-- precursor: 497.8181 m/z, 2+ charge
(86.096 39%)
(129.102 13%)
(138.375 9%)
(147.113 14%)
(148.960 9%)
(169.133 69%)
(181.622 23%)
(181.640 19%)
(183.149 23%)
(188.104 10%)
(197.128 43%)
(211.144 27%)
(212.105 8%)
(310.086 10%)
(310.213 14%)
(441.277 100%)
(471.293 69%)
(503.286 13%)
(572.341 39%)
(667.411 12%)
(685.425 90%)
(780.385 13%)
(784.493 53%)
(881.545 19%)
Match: LPVLTPNLK
Certainty: 0.99
Runners-up: none in contention
Monoisotopic mass: 993.6223 Da; Intensity explained: 86%; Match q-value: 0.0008
Fragment ions: imm(L/I) 86.096, y1-H2O 129.102, y1 147.113, internal PV-CO 169.133, a2 183.149, internal PV 197.128, b2 211.144, internal PN 212.105, b3 310.213, y8++ 441.277, y4 471.293, y5 572.341, y6-H2O 667.411, y6 685.425, y7 784.493, y8 881.545

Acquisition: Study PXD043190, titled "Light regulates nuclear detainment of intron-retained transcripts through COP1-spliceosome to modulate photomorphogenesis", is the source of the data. This one is from Arabidopsis thaliana. Recorded for this sample: genotype: DCS3 overexpression (HA tag); treatment: immunoprecipitation bait DCS3 (HA tag). Protease for the digest: trypsin. Tandem mass spectra were obtained on Orbitrap Fusion by means of HCD fragmentation.